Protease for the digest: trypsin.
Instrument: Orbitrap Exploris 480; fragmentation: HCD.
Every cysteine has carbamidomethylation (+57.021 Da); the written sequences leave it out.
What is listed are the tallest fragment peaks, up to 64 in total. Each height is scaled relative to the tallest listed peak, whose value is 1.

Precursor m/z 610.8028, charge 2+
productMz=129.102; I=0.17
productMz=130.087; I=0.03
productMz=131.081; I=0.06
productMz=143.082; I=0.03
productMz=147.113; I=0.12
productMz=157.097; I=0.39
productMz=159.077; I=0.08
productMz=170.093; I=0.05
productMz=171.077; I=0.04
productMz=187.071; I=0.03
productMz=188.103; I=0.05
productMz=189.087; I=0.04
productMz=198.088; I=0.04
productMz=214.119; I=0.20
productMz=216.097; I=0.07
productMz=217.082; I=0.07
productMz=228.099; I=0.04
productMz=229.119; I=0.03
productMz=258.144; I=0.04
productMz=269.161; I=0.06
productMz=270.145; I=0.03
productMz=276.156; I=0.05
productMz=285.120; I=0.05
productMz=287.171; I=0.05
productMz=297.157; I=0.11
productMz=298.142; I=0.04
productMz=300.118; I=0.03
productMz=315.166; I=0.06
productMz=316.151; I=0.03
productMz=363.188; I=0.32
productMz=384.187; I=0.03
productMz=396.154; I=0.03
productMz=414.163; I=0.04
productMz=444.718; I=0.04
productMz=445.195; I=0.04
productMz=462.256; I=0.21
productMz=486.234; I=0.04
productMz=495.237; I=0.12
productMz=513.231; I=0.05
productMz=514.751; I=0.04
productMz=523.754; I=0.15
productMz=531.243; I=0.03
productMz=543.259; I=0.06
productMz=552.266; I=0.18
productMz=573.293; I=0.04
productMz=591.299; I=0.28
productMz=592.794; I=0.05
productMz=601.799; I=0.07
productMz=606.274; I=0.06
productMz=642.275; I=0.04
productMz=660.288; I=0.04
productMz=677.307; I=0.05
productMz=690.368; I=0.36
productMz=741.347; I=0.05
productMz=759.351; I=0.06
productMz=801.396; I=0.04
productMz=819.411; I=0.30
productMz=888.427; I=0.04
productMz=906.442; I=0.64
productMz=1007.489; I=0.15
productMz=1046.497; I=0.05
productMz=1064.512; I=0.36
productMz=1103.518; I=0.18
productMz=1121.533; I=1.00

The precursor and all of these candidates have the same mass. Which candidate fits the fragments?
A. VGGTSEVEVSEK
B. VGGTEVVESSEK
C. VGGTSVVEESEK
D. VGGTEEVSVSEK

Option: A; peptide: VGGTSEVEVSEK. Number of matched b and y ions: 16 for A, 10 for B, 11 for C and 12 for D.

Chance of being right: 99%
Fragment ions: 129.102 (a2) | 130.087 (y1-NH3) | 131.081 (int(GT-CO)) | 147.113 (y1) | 157.097 (b2) | 159.077 (int(GT)) | 171.077 (int(TS-H2O)) | 189.087 (int(TS)) | 198.088 (int(GGT-H2O)) | 214.119 (b3) | 216.097 (int(GGT)) | 217.082 (int(SE)) | 229.119 (int(EV)) | 258.144 (y2-H2O) | 276.156 (y2) | 287.171 (a4) | 297.157 (b4-H2O) | 298.142 (int(SEV-H2O)) | 315.166 (b4) | 316.151 (int(SEV)) | 363.188 (y3) | 384.187 (b5-H2O) | 444.718 (y8-H2O 2+) | 445.195 (int(SEVE)) | 462.256 (y4) | 513.231 (b6-H2O) | 523.754 (y10-H2O 2+) | 531.243 (b6) | 552.266 (y11-H2O 2+) | 573.293 (y5-H2O) | 591.299 (y5) | 601.799 (p-H2O 2+) | 690.368 (y6) | 741.347 (b8-H2O) | 759.351 (b8) | 801.396 (y7-H2O) | 819.411 (y7) | 888.427 (y8-H2O) | 906.442 (y8) | 1007.489 (y9) | 1046.497 (y10-H2O) | 1064.512 (y10) | 1103.518 (y11-H2O) | 1121.533 (y11)